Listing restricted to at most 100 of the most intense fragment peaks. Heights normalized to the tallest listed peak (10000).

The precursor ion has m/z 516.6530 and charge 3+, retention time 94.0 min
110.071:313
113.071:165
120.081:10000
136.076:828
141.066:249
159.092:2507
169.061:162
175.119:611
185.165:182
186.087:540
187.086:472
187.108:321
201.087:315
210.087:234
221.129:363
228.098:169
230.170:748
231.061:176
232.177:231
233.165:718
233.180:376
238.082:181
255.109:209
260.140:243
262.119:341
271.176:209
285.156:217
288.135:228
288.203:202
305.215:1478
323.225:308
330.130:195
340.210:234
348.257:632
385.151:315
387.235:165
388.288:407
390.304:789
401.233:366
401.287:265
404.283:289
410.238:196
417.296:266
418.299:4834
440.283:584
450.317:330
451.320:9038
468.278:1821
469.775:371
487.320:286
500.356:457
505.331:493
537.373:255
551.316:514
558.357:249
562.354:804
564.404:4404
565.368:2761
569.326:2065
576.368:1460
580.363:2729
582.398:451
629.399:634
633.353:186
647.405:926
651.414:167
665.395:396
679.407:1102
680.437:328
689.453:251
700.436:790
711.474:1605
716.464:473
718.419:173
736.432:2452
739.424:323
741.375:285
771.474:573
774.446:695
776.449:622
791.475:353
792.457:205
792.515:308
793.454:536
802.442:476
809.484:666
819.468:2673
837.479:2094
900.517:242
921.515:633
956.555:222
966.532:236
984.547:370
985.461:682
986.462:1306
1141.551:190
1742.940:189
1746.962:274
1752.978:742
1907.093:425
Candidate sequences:
- (tmtpro)-LFNGTFLK(tmtpro), probability 99%
Modified residues: a TMTpro tag on the N-terminus and a TMTpro tag on K8
Theoretical neutral mass: 1546.9368 Da
Precursor mass error: +0.2 ppm
Bonds covered: 7 of 7
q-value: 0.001
Order taken from the database: none
Ion assignments:
* 120.081 = Imm-F
* 262.119 = internal FN
* 305.215 = tag ion
* 390.304 = a1+
* 418.299 = b1+
* 451.320 = y1+
* 537.373 = a2+
* 564.404 = y2+
* 565.368 = b2+
* 651.414 = a3+
* 679.407 = b3+
* 711.474 = y3+
* 718.419 = b4-H2O+
* 736.432 = b4+
* 809.484 = a5+
* 819.468 = b5-H2O+
* 837.479 = b5+
* 956.555 = a6+
* 966.532 = b6-H2O+
* 984.547 = b6+

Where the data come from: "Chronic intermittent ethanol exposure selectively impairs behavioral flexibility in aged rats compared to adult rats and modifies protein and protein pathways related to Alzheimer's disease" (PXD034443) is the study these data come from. Organism of origin: Rattus norvegicus. Proteolysis was carried out with trypsin. MS/MS acquired on Q Exactive HF.